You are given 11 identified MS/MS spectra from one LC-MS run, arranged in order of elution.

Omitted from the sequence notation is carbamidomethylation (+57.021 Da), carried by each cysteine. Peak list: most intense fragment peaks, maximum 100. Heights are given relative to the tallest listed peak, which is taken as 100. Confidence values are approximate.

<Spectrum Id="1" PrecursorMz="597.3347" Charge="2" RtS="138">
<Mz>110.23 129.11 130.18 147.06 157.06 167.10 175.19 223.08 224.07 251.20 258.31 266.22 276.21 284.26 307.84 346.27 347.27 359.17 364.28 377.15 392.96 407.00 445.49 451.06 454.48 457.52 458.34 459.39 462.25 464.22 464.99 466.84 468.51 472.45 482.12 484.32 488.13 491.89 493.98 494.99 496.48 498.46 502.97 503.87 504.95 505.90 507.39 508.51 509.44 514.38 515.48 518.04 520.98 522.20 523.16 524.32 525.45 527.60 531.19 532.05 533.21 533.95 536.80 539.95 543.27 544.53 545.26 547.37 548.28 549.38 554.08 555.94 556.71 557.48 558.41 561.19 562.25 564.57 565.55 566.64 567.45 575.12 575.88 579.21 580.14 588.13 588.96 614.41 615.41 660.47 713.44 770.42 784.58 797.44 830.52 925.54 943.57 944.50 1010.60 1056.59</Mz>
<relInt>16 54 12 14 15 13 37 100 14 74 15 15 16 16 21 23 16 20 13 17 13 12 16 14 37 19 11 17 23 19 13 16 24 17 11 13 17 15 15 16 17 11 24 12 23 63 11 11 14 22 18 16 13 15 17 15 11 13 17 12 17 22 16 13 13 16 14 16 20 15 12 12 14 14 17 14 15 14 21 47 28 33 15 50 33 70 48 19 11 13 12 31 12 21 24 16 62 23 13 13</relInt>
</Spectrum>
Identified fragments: 147.06 (y1); 284.26 (y2); 514.38 (y4); 830.52 (y7); 943.57 (y8); 1056.59 (y9); 251.20 (b2); 364.28 (b3); 129.11 (y1-H2O); 266.22 (y2-H2O); 346.27 (b3-H2O); 223.08 (a2); 588.13 (p-H2O²⁺); 944.50 (y8+i)
What it could be: {"HIITSKTEHK": "secure"}

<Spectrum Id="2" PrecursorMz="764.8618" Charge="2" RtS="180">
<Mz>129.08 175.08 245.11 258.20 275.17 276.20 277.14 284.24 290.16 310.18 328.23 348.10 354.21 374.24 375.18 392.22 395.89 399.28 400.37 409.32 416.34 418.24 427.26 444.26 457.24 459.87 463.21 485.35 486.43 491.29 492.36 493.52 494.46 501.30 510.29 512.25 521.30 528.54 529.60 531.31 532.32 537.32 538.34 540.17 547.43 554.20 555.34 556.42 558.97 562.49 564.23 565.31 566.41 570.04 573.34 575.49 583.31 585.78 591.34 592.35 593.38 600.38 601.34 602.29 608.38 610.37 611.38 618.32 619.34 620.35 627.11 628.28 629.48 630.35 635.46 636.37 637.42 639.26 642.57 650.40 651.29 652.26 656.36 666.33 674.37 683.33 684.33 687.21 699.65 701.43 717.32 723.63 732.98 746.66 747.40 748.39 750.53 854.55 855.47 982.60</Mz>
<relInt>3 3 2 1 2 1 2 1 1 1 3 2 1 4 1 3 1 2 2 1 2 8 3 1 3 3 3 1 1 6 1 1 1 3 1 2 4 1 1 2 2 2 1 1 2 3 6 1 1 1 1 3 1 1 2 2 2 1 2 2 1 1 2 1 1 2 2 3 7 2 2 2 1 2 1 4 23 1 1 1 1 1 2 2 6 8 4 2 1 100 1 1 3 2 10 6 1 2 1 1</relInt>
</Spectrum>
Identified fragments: 175.08 (y1); 416.34 (y3); 531.31 (y4); 854.55 (y7); 855.47 (y7+i)
What it could be: {"M(ox)EAAQQHADDKIR": "probable"}

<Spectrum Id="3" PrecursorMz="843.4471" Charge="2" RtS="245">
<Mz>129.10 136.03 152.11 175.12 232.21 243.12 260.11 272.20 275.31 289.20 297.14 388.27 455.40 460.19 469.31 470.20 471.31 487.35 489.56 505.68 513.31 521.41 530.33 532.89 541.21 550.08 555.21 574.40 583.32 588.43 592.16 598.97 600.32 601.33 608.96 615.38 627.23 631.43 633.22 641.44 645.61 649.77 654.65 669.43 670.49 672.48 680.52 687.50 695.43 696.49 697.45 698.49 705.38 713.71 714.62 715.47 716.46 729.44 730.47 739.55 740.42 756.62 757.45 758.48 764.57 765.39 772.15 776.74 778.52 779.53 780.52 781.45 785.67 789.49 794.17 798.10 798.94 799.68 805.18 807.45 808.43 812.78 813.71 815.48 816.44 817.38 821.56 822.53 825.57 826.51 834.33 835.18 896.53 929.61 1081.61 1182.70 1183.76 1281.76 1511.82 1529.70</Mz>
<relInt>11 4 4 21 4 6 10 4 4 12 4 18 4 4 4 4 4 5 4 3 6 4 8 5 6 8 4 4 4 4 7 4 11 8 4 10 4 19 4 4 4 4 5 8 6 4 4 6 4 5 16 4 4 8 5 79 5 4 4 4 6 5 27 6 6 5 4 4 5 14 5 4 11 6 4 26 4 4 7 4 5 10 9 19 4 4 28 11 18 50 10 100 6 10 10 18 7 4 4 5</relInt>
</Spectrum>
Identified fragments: 175.12 (y1); 289.20 (y2); 460.19 (y4); 757.45 (y7); 521.41 (y9²⁺); 550.08 (y10²⁺); 600.32 (y11²⁺); 260.11 (b2); 388.27 (b3); 487.35 (b4); 588.43 (b5); 929.61 (b8); 1511.82 (b14); 272.20 (y2-NH3); 740.42 (y7-NH3); 896.53 (y8-NH3); 1081.61 (y10-NH3); 1182.70 (y11-NH3); 1281.76 (y12-NH3); 469.31 (b4-H2O); 232.21 (a2); 834.33 (p-H2O²⁺); 758.48 (y7+i); 1183.76 (y11-NH3+i)
What it could be: {"VCQVTGKRPVTGNNR": "secure"}

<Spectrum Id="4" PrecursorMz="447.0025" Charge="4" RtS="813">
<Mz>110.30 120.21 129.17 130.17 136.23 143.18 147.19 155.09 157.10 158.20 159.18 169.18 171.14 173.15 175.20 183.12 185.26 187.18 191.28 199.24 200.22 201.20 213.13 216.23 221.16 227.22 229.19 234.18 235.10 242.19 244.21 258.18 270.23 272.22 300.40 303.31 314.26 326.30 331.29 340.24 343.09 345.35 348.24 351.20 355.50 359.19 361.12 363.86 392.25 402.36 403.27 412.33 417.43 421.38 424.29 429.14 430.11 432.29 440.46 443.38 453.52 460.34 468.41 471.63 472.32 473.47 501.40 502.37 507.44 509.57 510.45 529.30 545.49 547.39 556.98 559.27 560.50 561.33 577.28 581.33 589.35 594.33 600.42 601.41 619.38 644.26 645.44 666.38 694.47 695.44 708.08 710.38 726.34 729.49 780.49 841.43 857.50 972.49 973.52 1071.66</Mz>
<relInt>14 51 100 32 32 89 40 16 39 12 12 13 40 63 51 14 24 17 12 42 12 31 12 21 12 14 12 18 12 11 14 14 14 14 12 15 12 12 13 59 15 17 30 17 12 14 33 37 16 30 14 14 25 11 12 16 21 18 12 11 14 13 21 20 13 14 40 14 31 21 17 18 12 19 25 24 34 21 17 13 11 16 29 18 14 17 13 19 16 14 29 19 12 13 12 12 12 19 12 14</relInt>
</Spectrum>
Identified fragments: 175.20 (y1); 303.31 (y2); 402.36 (y3); 501.40 (y4); 600.42 (y5); 729.49 (y6); 972.49 (y9); 1071.66 (y10); 708.08 (y14²⁺); 171.14 (b2); 242.19 (b3); 157.10 (y1-H2O); 143.18 (a2); 857.50 (y8 or y17²⁺); 502.37 (y4+i); 973.52 (y9+i)
What it could be: {"AVAEGASKVDGAEVVVKR": "secure"}

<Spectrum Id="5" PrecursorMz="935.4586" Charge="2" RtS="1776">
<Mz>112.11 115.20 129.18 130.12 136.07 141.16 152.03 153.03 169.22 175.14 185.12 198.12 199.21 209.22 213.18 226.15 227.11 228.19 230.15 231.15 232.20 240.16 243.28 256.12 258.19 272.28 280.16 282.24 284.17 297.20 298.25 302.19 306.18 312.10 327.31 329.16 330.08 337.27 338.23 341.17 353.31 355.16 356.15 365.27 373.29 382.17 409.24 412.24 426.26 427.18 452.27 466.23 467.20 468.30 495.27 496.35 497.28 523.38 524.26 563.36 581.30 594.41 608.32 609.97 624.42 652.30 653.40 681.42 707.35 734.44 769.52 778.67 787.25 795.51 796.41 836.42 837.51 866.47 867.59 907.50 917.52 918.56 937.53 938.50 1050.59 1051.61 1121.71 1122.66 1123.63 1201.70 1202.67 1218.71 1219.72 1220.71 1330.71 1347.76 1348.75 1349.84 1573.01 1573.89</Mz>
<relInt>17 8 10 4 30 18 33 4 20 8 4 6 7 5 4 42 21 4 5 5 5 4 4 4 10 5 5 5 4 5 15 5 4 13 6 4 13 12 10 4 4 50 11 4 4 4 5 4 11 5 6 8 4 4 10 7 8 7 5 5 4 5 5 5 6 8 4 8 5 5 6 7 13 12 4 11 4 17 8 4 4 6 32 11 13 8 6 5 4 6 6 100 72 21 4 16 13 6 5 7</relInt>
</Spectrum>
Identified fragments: 175.14 (y1); 232.20 (y2); 466.23 (y4); 594.41 (y5); 681.42 (y6); 795.51 (y7); 866.47 (y8); 937.53 (y9); 1050.59 (y10); 1121.71 (y11); 1218.71 (y12); 609.97 (y12²⁺); 1347.76 (y13); 1573.01 (y15); 787.25 (y15²⁺); 169.22 (b2); 298.25 (b3); 523.38 (b5); 652.30 (b6); 1201.70 (y12-NH3); 1330.71 (y13-NH3); 280.16 (b3-H2O); 141.16 (a2); 495.27 (a5); 624.42 (a6); 653.40 (b6+i); 796.41 (y7+i); 867.59 (y8+i); 938.50 (y9+i); 1051.61 (y10+i); 1122.66 (y11+i); 1219.72 (y12+i); 1348.75 (y13+i)
What it could be: {"APEPQEPALAANSQSFGR": "secure"}

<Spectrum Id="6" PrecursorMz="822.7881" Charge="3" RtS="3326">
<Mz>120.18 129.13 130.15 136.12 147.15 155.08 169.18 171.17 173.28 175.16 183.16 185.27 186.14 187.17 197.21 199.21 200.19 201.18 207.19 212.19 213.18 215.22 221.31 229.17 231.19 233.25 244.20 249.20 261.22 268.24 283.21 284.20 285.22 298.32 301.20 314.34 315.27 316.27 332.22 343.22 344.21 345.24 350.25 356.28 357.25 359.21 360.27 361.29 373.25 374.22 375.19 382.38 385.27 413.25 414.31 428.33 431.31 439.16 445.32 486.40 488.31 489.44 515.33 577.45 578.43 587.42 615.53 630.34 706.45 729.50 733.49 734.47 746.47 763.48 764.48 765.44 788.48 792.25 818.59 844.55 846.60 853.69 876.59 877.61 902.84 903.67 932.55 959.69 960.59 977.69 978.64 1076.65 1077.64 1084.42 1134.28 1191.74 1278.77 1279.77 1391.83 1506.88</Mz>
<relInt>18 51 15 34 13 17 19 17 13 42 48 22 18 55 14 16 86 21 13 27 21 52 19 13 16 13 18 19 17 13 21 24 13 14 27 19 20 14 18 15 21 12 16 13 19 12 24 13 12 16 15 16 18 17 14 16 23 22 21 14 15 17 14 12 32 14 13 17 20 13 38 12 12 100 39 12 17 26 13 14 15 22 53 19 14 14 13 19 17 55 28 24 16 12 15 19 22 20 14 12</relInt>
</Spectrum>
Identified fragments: 175.16 (y1); 360.27 (y3); 431.31 (y4); 578.43 (y5); 706.45 (y6); 763.48 (y7); 382.38 (y7²⁺); 876.59 (y8); 977.69 (y9); 489.44 (y9²⁺); 1076.65 (y10); 1191.74 (y11); 1278.77 (y12); 1391.83 (y13); 1506.88 (y14); 853.69 (y16²⁺); 1134.28 (y21²⁺); 200.19 (b2); 301.20 (b3); 343.22 (y3-NH3); 746.47 (y7-NH3); 183.16 (b2-NH3); 283.21 (b3-H2O); 284.20 (b3-NH3); 733.49 (a7); 959.69 (y18²⁺ or y9-H2O); 120.18 (Imm-F); 764.48 (y7+i); 877.61 (y8+i); 978.64 (y9+i); 1077.64 (y10+i); 1279.77 (y12+i)
What it could be: {"AQTFTLVAKDLSDVTLGQFAGKR": "probable"}

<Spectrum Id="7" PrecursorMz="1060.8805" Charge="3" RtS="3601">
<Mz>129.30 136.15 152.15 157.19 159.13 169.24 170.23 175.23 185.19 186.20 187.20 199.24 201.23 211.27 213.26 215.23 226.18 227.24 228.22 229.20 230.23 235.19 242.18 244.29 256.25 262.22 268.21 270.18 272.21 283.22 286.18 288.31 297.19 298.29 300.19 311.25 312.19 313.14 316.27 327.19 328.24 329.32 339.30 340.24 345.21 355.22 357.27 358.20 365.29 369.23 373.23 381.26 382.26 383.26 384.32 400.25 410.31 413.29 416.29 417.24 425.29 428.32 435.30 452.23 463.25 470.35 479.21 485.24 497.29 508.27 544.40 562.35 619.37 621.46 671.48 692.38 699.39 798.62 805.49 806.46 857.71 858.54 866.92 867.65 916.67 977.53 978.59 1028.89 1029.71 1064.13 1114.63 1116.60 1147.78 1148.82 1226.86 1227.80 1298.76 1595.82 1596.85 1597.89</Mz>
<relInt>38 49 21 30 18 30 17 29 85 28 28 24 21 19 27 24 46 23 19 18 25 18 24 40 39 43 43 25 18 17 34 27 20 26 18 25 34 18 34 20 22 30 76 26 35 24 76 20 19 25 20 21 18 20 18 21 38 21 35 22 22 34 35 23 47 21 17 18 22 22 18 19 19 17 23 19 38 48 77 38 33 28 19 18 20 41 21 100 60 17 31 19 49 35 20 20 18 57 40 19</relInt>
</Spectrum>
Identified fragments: 175.23 (y1); 262.22 (y2); 692.38 (y6); 805.49 (y7); 977.53 (y9); 1114.63 (y10); 1298.76 (y12); 1595.82 (y15); 798.62 (y15²⁺); 866.92 (y16²⁺); 916.67 (y17²⁺); 1147.78 (y21²⁺); 1226.86 (y23²⁺); 185.19 (b2); 256.25 (b3); 357.27 (b4); 470.35 (b5); 373.23 (y3-H2O); 339.30 (b4-H2O); 157.19 (a2 or y1-H2O); 358.20 (b4+i); 806.46 (y7+i); 978.59 (y9+i); 1596.85 (y15+i)
What it could be: {"IAATLASTGTPAFFVHPAEALHGDLGMIESR": "secure"}

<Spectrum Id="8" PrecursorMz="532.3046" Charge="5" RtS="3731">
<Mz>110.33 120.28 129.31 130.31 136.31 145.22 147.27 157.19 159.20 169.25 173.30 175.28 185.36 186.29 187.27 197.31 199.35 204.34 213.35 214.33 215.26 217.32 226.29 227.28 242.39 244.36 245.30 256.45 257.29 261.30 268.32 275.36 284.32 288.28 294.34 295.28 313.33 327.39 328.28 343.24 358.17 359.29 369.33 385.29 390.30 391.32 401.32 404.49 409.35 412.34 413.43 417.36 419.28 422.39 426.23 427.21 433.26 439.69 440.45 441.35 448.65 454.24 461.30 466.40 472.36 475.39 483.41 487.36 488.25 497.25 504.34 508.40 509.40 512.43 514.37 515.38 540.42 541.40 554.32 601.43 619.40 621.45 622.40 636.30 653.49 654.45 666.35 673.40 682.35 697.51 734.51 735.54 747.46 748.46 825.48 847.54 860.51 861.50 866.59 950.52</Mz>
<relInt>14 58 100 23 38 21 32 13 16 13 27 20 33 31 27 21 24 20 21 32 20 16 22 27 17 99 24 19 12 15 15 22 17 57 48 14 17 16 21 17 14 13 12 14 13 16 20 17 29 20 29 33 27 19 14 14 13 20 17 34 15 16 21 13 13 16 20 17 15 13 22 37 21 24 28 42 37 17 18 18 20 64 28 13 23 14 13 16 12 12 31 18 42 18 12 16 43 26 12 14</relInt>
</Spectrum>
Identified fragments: 147.27 (y1); 204.34 (y2); 275.36 (y3); 422.39 (y4); 666.35 (y6); 508.40 (y13³⁺); 214.33 (b2); 441.35 (b4); 540.42 (b5); 653.49 (b6); 327.39 (b3 or b6²⁺); 866.59 (b8 or b16²⁺); 120.28 (Imm-F); 541.40 (b5+i)
What it could be: {"GRLNVLVNVLGKKPQDLFDEFAGK": "probable"}

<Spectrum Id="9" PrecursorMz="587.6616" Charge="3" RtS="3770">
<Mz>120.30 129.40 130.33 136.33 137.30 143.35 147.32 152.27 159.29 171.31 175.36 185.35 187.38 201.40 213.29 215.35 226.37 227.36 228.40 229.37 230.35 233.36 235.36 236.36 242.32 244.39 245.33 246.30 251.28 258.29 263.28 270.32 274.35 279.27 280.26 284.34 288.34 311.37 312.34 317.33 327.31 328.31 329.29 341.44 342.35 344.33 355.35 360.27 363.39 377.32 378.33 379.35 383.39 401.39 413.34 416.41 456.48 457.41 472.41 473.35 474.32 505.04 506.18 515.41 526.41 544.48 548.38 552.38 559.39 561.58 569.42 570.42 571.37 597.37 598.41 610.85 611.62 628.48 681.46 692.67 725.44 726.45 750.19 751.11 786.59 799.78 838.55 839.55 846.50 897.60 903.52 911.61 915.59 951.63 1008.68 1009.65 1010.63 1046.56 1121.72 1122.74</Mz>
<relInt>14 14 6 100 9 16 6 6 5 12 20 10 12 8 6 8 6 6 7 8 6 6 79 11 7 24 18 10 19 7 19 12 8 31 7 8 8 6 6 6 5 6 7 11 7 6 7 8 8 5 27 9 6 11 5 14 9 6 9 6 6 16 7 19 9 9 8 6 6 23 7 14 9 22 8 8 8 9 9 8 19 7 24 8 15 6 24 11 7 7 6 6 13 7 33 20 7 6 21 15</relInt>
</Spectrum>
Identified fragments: 526.41 (y4); 597.37 (y5); 725.44 (y6); 838.55 (y7); 951.63 (y8); 1008.68 (y9); 505.04 (y9²⁺); 1121.72 (y10); 561.58 (y10²⁺); 610.85 (y11²⁺); 692.67 (y12²⁺); 750.19 (y13²⁺); 263.28 (b2); 378.33 (b3); 258.29 (y2-H2O); 360.27 (b3-H2O); 235.36 (a2); 363.39 (y3 or y6²⁺); 136.33 (Imm-Y); 379.35 (b3+i); 598.41 (y5+i); 726.45 (y6+i); 839.55 (y7+i); 1009.65 (y9+i); 1122.74 (y10+i)
What it could be: {"YVDYVLGILKAYSTR": "probable"}

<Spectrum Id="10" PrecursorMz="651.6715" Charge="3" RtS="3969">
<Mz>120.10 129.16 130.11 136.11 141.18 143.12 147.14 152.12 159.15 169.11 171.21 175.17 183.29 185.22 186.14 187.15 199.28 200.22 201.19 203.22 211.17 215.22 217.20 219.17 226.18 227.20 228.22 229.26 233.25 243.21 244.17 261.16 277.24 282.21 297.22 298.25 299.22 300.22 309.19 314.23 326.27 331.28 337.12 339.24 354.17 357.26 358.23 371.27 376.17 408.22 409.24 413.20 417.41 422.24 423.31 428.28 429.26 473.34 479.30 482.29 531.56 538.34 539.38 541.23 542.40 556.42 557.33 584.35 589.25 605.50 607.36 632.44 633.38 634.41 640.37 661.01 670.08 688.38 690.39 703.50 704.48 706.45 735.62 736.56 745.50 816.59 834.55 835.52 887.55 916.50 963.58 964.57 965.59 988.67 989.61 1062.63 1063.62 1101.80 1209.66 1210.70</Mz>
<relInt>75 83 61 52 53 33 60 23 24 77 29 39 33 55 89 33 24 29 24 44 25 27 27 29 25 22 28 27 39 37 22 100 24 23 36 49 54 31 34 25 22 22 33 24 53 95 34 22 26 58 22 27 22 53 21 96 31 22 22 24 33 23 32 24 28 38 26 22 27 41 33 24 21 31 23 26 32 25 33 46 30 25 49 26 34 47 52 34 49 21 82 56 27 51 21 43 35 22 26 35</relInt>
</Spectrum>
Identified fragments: 147.14 (y1); 357.26 (y3); 428.28 (y4); 556.42 (y5); 703.50 (y6); 834.55 (y7); 963.58 (y8); 482.29 (y8²⁺); 1062.63 (y9); 1209.66 (y10); 605.50 (y10²⁺); 670.08 (y11²⁺); 735.62 (y12²⁺); 186.14 (b2); 314.23 (b3); 371.27 (b4); 129.16 (y1-H2O); 339.24 (y3-H2O); 473.34 (y8-H2O²⁺); 661.01 (y11-H2O²⁺); 120.10 (Imm-F); 429.26 (y4+i); 835.52 (y7+i); 964.57 (y8+i); 1063.62 (y9+i)
What it could be: {"ANQGIMEFVEMFKAPIK": "secure"}

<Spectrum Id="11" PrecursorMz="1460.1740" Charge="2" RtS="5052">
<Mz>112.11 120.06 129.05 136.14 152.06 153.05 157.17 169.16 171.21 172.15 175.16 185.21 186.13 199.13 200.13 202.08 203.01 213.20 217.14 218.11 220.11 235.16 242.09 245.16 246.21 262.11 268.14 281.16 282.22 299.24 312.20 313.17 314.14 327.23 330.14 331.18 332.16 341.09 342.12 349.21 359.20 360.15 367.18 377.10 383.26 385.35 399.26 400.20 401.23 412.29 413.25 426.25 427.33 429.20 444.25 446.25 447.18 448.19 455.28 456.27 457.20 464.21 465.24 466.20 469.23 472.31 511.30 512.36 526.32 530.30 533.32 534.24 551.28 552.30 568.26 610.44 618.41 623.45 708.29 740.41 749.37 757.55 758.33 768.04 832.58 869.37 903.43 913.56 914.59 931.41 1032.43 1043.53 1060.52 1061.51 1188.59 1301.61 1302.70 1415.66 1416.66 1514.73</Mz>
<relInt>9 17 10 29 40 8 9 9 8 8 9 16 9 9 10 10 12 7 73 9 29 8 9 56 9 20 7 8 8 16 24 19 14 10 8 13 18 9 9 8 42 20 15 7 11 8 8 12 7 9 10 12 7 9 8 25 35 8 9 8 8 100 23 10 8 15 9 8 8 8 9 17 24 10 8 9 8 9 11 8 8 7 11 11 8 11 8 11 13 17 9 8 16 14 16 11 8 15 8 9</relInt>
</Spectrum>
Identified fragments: 220.11 (y2); 367.18 (y3); 464.21 (y4); 551.28 (y5); 235.16 (b2); 931.41 (b8); 1060.52 (b9); 1188.59 (b11); 1301.61 (b12); 1415.66 (b13); 1514.73 (b14); 202.08 (y2-H2O); 349.21 (y3-H2O); 446.25 (y4-H2O); 447.18 (y4-NH3); 533.32 (y5-H2O); 534.24 (y5-NH3); 749.37 (y7-NH3); 217.14 (b2-H2O); 1043.53 (b9-NH3); 903.43 (a8); 1032.43 (a9); 120.06 (Imm-F); 448.19 (y4-NH3+i); 465.24 (y4+i); 552.30 (y5+i); 1061.51 (b9+i); 1302.70 (b12+i); 1416.66 (b13+i)
What it could be: {"YATDDNNHEGALNVIQAVLDNTSPFNS": "probable"}

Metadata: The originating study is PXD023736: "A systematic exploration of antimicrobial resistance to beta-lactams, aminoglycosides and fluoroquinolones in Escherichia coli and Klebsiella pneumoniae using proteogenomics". The sample originates from Escherichia coli. The sample: material: cell pellet; medium: Mueller-Hinton II broth; time: overnight culture. Proteins were digested with trypsin. Mass spectrometer Orbitrap Fusion Lumos, fragmentation HCD. MS2 resolution: low (0.5 m/z tolerance).